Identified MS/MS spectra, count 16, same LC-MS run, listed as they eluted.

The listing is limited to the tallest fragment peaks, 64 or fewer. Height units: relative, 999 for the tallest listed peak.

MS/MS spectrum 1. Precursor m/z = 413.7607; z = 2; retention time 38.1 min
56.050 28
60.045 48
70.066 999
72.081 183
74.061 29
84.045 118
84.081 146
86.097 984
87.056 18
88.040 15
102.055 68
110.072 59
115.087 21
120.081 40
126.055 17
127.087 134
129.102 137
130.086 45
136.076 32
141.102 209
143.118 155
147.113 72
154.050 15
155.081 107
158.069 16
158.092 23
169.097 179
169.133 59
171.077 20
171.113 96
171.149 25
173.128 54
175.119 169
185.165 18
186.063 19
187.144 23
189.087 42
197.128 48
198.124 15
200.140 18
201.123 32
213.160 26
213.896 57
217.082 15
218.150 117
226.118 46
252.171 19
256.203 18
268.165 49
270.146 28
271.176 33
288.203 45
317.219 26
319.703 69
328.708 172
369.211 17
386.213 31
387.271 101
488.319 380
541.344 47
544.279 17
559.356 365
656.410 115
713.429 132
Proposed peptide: LGPATVIR
Posterior probability: 0.99
Backbone bonds with an ion: 7 of 7; Measured neutral mass: 825.507 Da
Labelled peaks: 70.066 imm P, 72.081 imm V, 74.061 imm T, 86.097 imm L/I, 127.087 internal GP-CO, 141.102 internal PA-CO, 143.118 a2, 155.081 internal GP, 158.092 y1-NH3, 169.097 internal PA, 171.113 b2, 173.128 internal TV-CO, 175.119 y1, 185.165 internal VI-CO, 201.123 internal TV, 213.160 internal VI, 226.118 internal GPA, 268.165 b3, 270.146 internal PAT, 271.176 y2-NH3, 288.203 y2, 319.703 y6-H2O++, 328.708 y6++, 369.211 internal PATV, 387.271 y3, 488.319 y4, 541.344 y5-H2O, 559.356 y5, 656.410 y6, 713.429 y7

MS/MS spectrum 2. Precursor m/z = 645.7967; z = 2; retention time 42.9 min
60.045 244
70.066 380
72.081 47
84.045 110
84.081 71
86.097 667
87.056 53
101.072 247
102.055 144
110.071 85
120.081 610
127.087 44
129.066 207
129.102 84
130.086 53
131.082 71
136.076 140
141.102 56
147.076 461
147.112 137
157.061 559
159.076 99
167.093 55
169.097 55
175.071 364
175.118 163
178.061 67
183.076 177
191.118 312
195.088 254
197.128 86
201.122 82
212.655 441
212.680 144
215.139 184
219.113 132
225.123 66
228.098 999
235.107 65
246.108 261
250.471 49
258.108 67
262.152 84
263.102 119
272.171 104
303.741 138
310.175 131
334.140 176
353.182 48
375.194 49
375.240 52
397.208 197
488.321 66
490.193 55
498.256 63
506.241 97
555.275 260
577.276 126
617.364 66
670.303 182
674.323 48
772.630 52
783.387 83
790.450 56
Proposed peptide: SSAFDLDGTSYK
Posterior probability: 0.99
Backbone bonds with an ion: 9 of 11; Protein match: Lipid II isoglutaminyl synthase (glutamine-hydrolyzing) subunit MurT (murT, A0ABN9YR57); Species: Fructobacillus tropaeoli; Measured neutral mass: 1289.579 Da
Labelled peaks: 60.045 a1, 84.081 imm K-NH3, 86.097 imm L/I, 120.081 imm F, 129.102 y1-H2O, 130.086 y1-NH3, 131.082 internal SA-CO, 136.076 imm Y, 147.076 a2, 147.112 y1, 157.061 b2-H2O, 159.076 internal SA, 175.071 b2, 191.118 internal AF-CO, 219.113 internal AF, 228.098 b3-H2O, 235.107 internal FD-CO, 246.108 b3, 263.102 internal FD, 310.175 y2, 334.140 internal AFD, 397.208 y3, 490.193 b5-H2O, 498.256 y4, 555.275 y5, 670.303 y6, 783.387 y7

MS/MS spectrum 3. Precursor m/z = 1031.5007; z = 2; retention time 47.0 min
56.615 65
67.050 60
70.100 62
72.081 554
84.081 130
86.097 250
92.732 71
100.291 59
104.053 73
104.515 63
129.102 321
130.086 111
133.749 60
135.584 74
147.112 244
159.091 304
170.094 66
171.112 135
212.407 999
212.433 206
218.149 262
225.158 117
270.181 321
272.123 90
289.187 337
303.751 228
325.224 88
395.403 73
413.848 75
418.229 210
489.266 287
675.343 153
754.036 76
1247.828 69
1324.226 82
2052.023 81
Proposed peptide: IGVMNGDKSEDQIWAEAAK
Posterior probability: 0.90
Backbone bonds with an ion: 8 of 18; Protein match: Lipoprotein (FTRO_0060640, A0A3F3HAB5); Species: Fructobacillus tropaeoli; Measured neutral mass: 2060.987 Da
Labelled peaks: 72.081 imm V, 84.081 imm K-NH3, 86.097 imm L/I, 104.053 imm M, 129.102 y1-H2O, 130.086 y1-NH3, 147.112 y1, 159.091 imm W, 171.112 b2, 218.149 y2, 270.181 b3, 272.123 internal AEA, 289.187 y3, 418.229 y4, 489.266 y5, 675.343 y6

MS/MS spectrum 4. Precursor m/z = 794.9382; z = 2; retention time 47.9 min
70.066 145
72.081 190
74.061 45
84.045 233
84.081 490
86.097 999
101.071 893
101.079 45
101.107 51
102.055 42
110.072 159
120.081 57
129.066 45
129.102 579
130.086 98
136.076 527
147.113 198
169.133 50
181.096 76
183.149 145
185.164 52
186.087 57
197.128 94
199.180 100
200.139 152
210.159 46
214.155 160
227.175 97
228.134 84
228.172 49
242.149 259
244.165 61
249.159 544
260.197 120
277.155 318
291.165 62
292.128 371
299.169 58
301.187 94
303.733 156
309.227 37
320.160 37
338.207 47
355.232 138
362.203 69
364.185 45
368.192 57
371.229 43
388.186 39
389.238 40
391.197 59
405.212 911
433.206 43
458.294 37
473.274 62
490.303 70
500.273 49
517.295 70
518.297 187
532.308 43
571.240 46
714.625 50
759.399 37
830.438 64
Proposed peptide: IYQLLQANQQELK
Posterior probability: 0.99
Backbone bonds with an ion: 9 of 12; Measured neutral mass: 1587.862 Da
Labelled peaks: 84.045 imm E-H2O, 84.081 imm K-NH3, 86.097 imm L/I, 101.071 imm Q, 101.107 imm K, 102.055 imm E, 129.102 y1-H2O, 130.086 y1-NH3, 136.076 imm Y, 147.113 y1, 186.087 internal AN, 199.180 internal LL-CO, 214.155 internal QL-CO, 227.175 internal LL, 242.149 internal QL, 249.159 a2, 260.197 y2, 277.155 b2, 292.128 internal YQ, 355.232 internal QLL, 371.229 y3-H2O, 388.186 b3-NH3, 389.238 y3, 405.212 b3, 490.303 a4, 500.273 y4-NH3, 517.295 y4, 518.297 b4, 759.399 y6, 830.438 y7

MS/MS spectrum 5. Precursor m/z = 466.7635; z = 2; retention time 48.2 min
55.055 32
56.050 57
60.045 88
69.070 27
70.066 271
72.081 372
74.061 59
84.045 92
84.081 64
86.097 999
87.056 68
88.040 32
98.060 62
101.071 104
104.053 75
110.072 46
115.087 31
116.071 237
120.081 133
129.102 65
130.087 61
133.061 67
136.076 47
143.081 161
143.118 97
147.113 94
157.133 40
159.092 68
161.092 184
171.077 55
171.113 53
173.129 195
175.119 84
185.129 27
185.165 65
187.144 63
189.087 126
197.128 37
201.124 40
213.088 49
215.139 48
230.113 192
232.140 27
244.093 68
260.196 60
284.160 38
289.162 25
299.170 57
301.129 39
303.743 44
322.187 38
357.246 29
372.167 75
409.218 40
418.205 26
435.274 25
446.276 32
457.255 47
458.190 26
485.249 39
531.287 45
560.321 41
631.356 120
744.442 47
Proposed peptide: STLANWIK
Posterior probability: 0.99
Backbone bonds with an ion: 6 of 7; Measured neutral mass: 931.512 Da
Labelled peaks: 60.045 a1, 74.061 imm T, 84.081 imm K-NH3, 86.097 imm L/I, 87.056 imm N, 129.102 y1-H2O, 130.087 y1-NH3, 147.113 y1, 159.092 imm W, 161.092 a2, 171.077 b2-H2O, 189.087 b2, 260.196 y2, 284.160 b3-H2O, 299.170 internal LAN, 372.167 internal ANW, 446.276 y3, 485.249 internal LANW, 560.321 y4, 631.356 y5, 744.442 y6

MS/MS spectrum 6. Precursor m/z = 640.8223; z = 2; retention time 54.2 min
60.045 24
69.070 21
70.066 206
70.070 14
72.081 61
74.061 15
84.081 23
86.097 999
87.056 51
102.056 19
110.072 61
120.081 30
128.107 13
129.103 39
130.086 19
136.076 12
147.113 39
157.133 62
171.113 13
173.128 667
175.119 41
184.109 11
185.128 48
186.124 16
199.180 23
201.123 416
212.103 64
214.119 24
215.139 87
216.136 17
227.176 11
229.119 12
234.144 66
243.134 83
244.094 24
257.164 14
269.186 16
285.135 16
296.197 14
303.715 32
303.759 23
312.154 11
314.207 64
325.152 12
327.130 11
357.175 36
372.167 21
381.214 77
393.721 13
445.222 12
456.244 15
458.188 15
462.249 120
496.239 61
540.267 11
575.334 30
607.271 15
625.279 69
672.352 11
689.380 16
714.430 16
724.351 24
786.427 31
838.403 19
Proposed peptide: SLLENVEDFSK
Posterior probability: 0.99
Backbone bonds with an ion: 9 of 10; Protein match: Neutral endopeptidase O (FTRO_0070370, A0A3F3H2L5); Species: Fructobacillus tropaeoli; Measured neutral mass: 1279.630 Da
Labelled peaks: 60.045 a1, 72.081 imm V, 84.081 imm K-NH3, 86.097 imm L/I, 87.056 imm N, 102.056 imm E, 120.081 imm F, 129.103 y1-H2O, 130.086 y1-NH3, 147.113 y1, 173.128 a2, 186.124 internal NV-CO, 199.180 internal LL-CO, 201.123 b2, 214.119 internal NV, 215.139 internal LE-CO, 216.136 y2-H2O, 227.176 internal LL, 229.119 internal VE, 234.144 y2, 243.134 internal LE, 244.094 internal EN, 296.197 b3-H2O, 314.207 b3, 357.175 internal LEN, 381.214 y3, 456.244 internal LENV, 458.188 internal NVED, 496.239 y4, 540.267 b5-NH3, 607.271 y5-H2O, 625.279 y5, 724.351 y6, 838.403 y7

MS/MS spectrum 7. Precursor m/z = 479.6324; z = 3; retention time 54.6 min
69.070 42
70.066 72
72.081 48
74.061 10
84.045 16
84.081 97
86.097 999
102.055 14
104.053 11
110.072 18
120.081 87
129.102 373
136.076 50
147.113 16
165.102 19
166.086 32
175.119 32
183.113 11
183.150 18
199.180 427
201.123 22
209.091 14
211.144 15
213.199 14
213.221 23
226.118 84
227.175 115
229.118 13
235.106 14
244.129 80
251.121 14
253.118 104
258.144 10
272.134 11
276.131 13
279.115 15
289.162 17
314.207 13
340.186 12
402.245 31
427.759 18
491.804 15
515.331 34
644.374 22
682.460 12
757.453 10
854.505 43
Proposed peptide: IILDKPLELINR
Posterior probability: 0.99
Backbone bonds with an ion: 9 of 11; Measured neutral mass: 1435.875 Da
Labelled peaks: 70.066 imm P, 84.045 imm E-H2O, 84.081 imm K-NH3, 86.097 imm L/I, 102.055 imm E, 175.119 y1, 183.150 internal PL-CO, 199.180 a2, 201.123 internal LD-CO, 211.144 internal PL, 227.175 b2, 229.118 internal LD, 244.129 internal DK, 272.134 y2-NH3, 289.162 y2, 340.186 internal PLE, 402.245 y3, 427.759 y7++, 491.804 y8++, 515.331 y4, 644.374 y5, 757.453 y6, 854.505 y7

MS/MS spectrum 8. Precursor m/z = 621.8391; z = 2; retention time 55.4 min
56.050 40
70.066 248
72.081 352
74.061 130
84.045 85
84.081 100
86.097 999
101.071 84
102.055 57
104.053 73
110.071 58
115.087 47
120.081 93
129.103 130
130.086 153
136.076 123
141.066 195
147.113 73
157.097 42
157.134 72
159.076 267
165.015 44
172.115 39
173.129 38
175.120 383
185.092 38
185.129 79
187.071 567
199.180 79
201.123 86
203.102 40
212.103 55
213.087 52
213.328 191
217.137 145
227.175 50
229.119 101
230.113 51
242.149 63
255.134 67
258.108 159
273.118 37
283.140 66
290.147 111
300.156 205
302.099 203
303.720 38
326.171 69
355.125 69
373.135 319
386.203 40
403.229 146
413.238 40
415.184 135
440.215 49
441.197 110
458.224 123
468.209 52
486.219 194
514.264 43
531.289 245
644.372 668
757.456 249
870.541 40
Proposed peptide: ADADLILQLDR
Posterior probability: 0.99
Backbone bonds with an ion: 9 of 10; Protein match: Panthothenate kinase (CoaA) (FTRO_0070420, A0A3F3HG69); Species: Fructobacillus tropaeoli; Measured neutral mass: 1241.664 Da
Labelled peaks: 84.045 imm Q-NH3, 86.097 imm L/I, 101.071 imm Q, 159.076 a2, 175.120 y1, 187.071 b2, 199.180 internal LI-CO, 201.123 internal DL-CO, 227.175 internal LI, 229.119 internal DL, 230.113 a3, 242.149 internal LQ, 258.108 b3, 273.118 y2-NH3, 290.147 y2, 300.156 internal ADL, 302.099 internal DAD, 355.125 b4-H2O, 373.135 b4, 386.203 y3-NH3, 403.229 y3, 413.238 internal ADLI, 415.184 internal DADL, 458.224 a5, 468.209 b5-H2O, 486.219 b5, 514.264 y4-NH3, 531.289 y4, 644.372 y5, 757.456 y6, 870.541 y7

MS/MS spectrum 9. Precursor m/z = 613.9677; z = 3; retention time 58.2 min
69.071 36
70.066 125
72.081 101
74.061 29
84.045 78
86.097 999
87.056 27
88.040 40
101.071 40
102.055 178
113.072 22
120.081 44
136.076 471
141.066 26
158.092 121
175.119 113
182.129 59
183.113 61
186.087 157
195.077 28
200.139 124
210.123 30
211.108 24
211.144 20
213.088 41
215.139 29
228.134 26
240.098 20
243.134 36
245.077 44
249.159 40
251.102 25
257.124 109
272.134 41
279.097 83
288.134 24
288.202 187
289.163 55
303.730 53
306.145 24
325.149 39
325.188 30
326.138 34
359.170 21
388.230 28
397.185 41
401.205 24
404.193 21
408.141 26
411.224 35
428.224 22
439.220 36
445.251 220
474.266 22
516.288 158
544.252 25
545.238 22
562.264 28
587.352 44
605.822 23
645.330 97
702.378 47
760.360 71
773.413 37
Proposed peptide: NAAFSALEIYDEAGVNR
Posterior probability: 0.99
Backbone bonds with an ion: 11 of 16; Protein match: Glucose-6-phosphate 1-dehydrogenase (zwf, A0ABN9YYD4); Species: Fructobacillus tropaeoli; Measured neutral mass: 1838.881 Da
Labelled peaks: 72.081 imm V, 84.045 imm E-H2O, 86.097 imm L/I, 87.056 a1, 88.040 imm D, 102.055 imm E, 120.081 imm F, 136.076 imm Y, 158.092 a2, 175.119 y1, 186.087 b2, 215.139 internal LE-CO, 228.134 internal AGV, 240.098 b3-NH3, 243.134 internal LE, 245.077 internal DE, 251.102 internal YD-CO, 257.124 b3, 272.134 y2-NH3, 279.097 internal YD, 288.134 internal AFS-H2O, 289.163 y2, 306.145 internal AFS, 388.230 y3, 401.205 internal SALE, 404.193 b4, 408.141 internal YDE, 428.224 y4-NH3, 445.251 y4, 516.288 y5, 544.252 b6-H2O, 545.238 b6-NH3, 562.264 b6, 645.330 y6, 760.360 y7

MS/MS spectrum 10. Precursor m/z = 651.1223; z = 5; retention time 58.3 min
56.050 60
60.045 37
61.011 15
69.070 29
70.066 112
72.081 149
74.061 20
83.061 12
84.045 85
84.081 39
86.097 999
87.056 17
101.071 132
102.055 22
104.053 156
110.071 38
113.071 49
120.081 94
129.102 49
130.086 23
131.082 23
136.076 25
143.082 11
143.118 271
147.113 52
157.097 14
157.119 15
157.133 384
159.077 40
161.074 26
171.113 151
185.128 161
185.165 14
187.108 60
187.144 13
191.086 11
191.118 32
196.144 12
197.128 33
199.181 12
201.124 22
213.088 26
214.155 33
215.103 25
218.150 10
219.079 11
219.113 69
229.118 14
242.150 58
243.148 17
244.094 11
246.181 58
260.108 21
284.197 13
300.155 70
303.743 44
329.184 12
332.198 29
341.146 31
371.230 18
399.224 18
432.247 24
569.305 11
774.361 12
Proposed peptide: AIDVNKFESMQIGLASPDQIHDWSHGEVK
Posterior probability: 0.90
Backbone bonds with an ion: 8 of 28; Protein match: DNA-directed RNA polymerase subunit beta' (rpoC, A0A3F3H2A3); Species: Fructobacillus tropaeoli; Measured neutral mass: 3250.575 Da
Labelled peaks: 60.045 imm S, 70.066 imm P, 72.081 imm V, 74.061 y1++, 84.045 imm E-H2O, 84.081 imm K-NH3, 86.097 imm L/I, 87.056 imm N, 101.071 imm Q, 102.055 imm E, 104.053 imm M, 110.071 imm H, 120.081 imm F, 129.102 y1-H2O, 130.086 y1-NH3, 131.082 internal AS-CO, 143.118 internal IG-CO, 147.113 y1, 157.133 a2, 159.077 internal AS, 171.113 internal IG, 185.128 b2, 187.108 internal DV-CO, 191.086 internal SM-CO, 201.124 internal ID-CO, 213.088 internal PD, 214.155 internal QI-CO, 215.103 internal DV, 219.079 internal SM, 229.118 internal ID, 242.150 internal QI, 244.094 internal DQ, 246.181 y2, 260.108 internal MQ, 284.197 internal IGL, 300.155 b3, 329.184 internal GLAS, 341.146 internal PDQ, 371.230 a4, 399.224 b4, 432.247 y4, 569.305 y5, 774.361 y13++

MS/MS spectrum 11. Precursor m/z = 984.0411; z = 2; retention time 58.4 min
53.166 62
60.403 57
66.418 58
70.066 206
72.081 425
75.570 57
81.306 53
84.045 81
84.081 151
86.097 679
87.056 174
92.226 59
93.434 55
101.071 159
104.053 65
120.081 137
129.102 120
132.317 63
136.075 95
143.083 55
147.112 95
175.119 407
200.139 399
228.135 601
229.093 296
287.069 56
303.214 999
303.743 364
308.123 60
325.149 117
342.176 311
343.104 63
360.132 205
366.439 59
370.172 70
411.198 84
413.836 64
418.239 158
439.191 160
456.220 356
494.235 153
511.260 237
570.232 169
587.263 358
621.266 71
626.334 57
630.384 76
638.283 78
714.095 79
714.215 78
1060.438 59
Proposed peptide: NLNNMLGLEAPVAVIDKR
Posterior probability: 0.90
Backbone bonds with an ion: 8 of 17; Protein match: Ribose-phosphate pyrophosphokinase (prsA, A0A3F3HGJ3); Species: Fructobacillus tropaeoli; Measured neutral mass: 1966.068 Da
Labelled peaks: 70.066 imm P, 72.081 imm V, 84.045 imm E-H2O, 84.081 imm K-NH3, 86.097 imm L/I, 87.056 a1, 104.053 imm M, 175.119 y1, 200.139 a2, 228.135 b2, 229.093 internal NN, 303.214 y2, 325.149 b3-NH3, 342.176 b3, 360.132 internal NNM, 418.239 y3, 439.191 b4-NH3, 456.220 b4, 570.232 b5-NH3, 587.263 b5, 630.384 y5

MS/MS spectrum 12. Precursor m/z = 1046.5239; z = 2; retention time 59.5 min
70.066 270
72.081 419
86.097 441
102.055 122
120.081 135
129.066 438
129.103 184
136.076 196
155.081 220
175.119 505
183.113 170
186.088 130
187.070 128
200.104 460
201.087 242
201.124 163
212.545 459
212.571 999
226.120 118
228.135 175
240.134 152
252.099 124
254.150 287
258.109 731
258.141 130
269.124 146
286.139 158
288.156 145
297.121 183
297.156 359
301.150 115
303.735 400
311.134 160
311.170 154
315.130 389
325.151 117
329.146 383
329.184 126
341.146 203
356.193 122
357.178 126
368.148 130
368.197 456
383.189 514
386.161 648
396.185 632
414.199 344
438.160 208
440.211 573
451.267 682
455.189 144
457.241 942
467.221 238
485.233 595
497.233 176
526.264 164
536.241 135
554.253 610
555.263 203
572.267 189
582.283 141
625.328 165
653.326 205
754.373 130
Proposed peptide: AGAEGVSVTLVAPNEMDYLR
Posterior probability: 0.90
Backbone bonds with an ion: 8 of 19; Measured neutral mass: 2091.033 Da
Labelled peaks: 70.066 imm P, 72.081 imm V, 86.097 imm L/I, 102.055 imm E, 129.066 b2, 136.076 imm Y, 175.119 y1, 200.104 b3, 258.109 internal GAE, 286.139 internal EGV, 288.156 internal SVT, 301.150 a4, 311.134 b4-H2O, 315.130 internal GAEG, 329.146 b4, 341.146 internal PNE, 357.178 internal AEGV, 386.161 b5, 451.267 y3, 457.241 a6, 467.221 b6-H2O, 485.233 b6, 554.253 b7-H2O, 572.267 b7, 653.326 b8-H2O, 754.373 b9-H2O

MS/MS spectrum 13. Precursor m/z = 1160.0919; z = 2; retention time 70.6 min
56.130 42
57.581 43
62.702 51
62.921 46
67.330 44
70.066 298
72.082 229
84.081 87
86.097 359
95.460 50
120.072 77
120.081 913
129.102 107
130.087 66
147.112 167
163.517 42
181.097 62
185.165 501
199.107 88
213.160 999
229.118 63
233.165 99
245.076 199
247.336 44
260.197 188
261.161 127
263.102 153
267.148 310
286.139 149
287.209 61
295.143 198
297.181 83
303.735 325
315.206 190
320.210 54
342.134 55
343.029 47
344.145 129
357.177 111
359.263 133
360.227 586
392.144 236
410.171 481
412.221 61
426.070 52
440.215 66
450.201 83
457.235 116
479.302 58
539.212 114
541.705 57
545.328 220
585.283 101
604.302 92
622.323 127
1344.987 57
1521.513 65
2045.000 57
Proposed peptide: VLFFDEPTSALDPENVGEVLK
Posterior probability: 0.90
Backbone bonds with an ion: 7 of 20; Measured neutral mass: 2318.169 Da
Labelled peaks: 70.066 imm P, 72.082 imm V, 84.081 imm K-NH3, 86.097 imm L/I, 120.081 imm F, 129.102 y1-H2O, 130.087 y1-NH3, 147.112 y1, 181.097 internal PT-H2O, 185.165 a2, 199.107 internal PT, 213.160 b2, 229.118 internal LD, 233.165 internal LF-CO, 245.076 internal DE, 260.197 y2, 261.161 internal LF, 263.102 internal FD, 267.148 internal FF-CO, 286.139 internal PTS, 295.143 internal FF, 357.177 internal PTSA, 359.263 y3, 360.227 b3, 392.144 internal FDE, 410.171 internal FFD, 440.215 internal PENV, 539.212 internal FFDE, 545.328 y5, 585.283 internal PTSALD, 622.323 b5

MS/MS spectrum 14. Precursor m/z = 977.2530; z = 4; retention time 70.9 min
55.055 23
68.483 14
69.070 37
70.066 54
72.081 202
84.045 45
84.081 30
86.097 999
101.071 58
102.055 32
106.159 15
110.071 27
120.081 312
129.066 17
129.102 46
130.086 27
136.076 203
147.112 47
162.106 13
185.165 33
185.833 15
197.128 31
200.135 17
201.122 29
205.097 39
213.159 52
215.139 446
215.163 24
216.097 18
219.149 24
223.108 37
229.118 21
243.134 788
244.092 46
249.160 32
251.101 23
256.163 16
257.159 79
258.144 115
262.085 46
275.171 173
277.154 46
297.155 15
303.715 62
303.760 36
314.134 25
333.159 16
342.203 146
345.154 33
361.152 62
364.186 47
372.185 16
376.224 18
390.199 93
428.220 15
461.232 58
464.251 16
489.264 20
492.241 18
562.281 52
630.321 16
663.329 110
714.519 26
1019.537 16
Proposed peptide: IEVFSTRPDTLFGASYLVLSPEHDLVDQITTADQK
Posterior probability: 0.90
Backbone bonds with an ion: 9 of 34; Protein match: Leucine--tRNA ligase (leuS, A0ABN9YPF6); Species: Fructobacillus tropaeoli; Measured neutral mass: 3904.983 Da
Labelled peaks: 70.066 imm P, 72.081 imm V, 84.045 imm E-H2O, 84.081 imm K-NH3, 86.097 imm L/I, 101.071 imm Q, 102.055 imm E, 110.071 imm H, 120.081 imm F, 129.066 internal GA, 129.102 y1-H2O, 130.086 y1-NH3, 136.076 imm Y, 147.112 y1, 185.165 internal LV-CO, 201.122 internal LS, 205.097 internal FG, 213.159 internal LV, 215.139 a2, 216.097 internal GAS, 223.108 internal SY-CO, 229.118 internal EV, 243.134 b2, 244.092 internal DQ, 249.160 internal YL-CO, 251.101 internal SY, 257.159 y2-H2O, 258.144 y2-NH3, 275.171 y2, 277.154 internal YL, 314.134 internal PDT, 342.203 b3, 364.186 internal SYL, 372.185 y3-H2O, 376.224 internal YLV, 390.199 y3, 461.232 y4, 489.264 b4, 562.281 y5, 663.329 y6

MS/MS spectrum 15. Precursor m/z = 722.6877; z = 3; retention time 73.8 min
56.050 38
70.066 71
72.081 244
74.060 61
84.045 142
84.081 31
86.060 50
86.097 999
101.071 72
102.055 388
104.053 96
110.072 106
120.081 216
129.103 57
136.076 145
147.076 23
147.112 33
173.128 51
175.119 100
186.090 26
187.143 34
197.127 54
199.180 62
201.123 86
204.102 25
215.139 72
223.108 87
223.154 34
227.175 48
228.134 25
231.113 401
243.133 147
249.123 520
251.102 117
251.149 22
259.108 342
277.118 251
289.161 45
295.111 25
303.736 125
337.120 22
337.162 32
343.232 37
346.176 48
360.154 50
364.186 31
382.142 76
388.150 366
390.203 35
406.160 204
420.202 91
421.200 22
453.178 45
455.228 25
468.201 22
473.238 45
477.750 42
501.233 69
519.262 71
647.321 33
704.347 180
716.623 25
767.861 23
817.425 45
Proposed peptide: EFELLSYMAQHIGQVMNR
Posterior probability: 0.99
Backbone bonds with an ion: 11 of 17; Protein match: Transcriptional regulatory protein WalR (FTRO_0080290, A0A3F3HB24); Species: Fructobacillus tropaeoli; Measured neutral mass: 2165.041 Da
Labelled peaks: 72.081 imm V, 84.045 imm E-H2O, 86.097 imm L/I, 101.071 imm Q, 102.055 a1, 104.053 imm M, 110.072 imm H, 120.081 imm F, 136.076 imm Y, 173.128 internal LS-CO, 175.119 y1, 199.180 internal LL-CO, 201.123 internal LS, 215.139 internal EL-CO, 223.108 internal SY-CO, 223.154 internal HI-CO, 227.175 internal LL, 228.134 internal QV, 243.133 internal EL, 249.123 a2, 251.102 internal SY, 251.149 internal HI, 259.108 b2-H2O, 277.118 b2, 289.161 y2, 295.111 internal YM, 337.162 internal AQH, 346.176 internal LSY-H2O, 364.186 internal LSY, 382.142 internal SYM, 388.150 b3-H2O, 390.203 internal FEL, 406.160 b3, 420.202 y3, 453.178 internal SYMA, 468.201 internal MAQH, 477.750 y8++, 501.233 b4-H2O, 519.262 y4, 647.321 y5, 704.347 y6, 767.861 y13++, 817.425 y7

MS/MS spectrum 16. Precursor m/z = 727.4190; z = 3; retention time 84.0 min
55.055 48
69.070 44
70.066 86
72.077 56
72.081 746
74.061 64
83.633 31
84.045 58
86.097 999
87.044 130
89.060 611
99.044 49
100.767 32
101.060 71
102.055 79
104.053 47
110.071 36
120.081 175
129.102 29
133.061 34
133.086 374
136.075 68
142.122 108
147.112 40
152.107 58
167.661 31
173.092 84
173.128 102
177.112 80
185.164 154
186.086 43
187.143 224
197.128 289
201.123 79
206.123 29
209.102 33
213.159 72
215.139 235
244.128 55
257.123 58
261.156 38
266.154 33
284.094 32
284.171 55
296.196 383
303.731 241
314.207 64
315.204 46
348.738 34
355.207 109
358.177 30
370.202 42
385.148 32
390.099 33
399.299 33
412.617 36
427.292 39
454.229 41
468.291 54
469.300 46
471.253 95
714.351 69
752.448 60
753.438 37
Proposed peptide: LTVITAANLFAEAIGQVIAHK
Posterior probability: 0.90
Backbone bonds with an ion: 8 of 20; Measured neutral mass: 2179.235 Da
Labelled peaks: 72.081 imm V, 74.061 y1++, 84.045 imm E-H2O, 86.097 imm L/I, 102.055 imm E, 110.071 imm H, 120.081 imm F, 129.102 y1-H2O, 147.112 y1, 173.092 internal TA, 173.128 internal TV-CO, 185.164 internal VI-CO, 186.086 internal AN, 187.143 a2, 197.128 b2-H2O, 201.123 internal TV, 209.102 internal AH, 213.159 internal VI, 215.139 b2, 244.128 internal TAA, 257.123 internal AAN, 284.171 y2, 296.196 b3-H2O, 314.207 b3, 355.207 y3, 399.299 a4, 427.292 b4, 468.291 y4, 752.448 y7

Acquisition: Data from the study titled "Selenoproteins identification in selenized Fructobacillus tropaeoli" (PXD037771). The sample is from Fructobacillus tropaeoli. Sample details: strain: CRL 2034; material: cell-free extract; medium: MRSf; time: 24 h growth; extract: size-exclusion chromatography selenium peak fraction, trypsin digest. Digestion enzyme: trypsin. MS2 spectra: HCD, acquired on Q Exactive HF.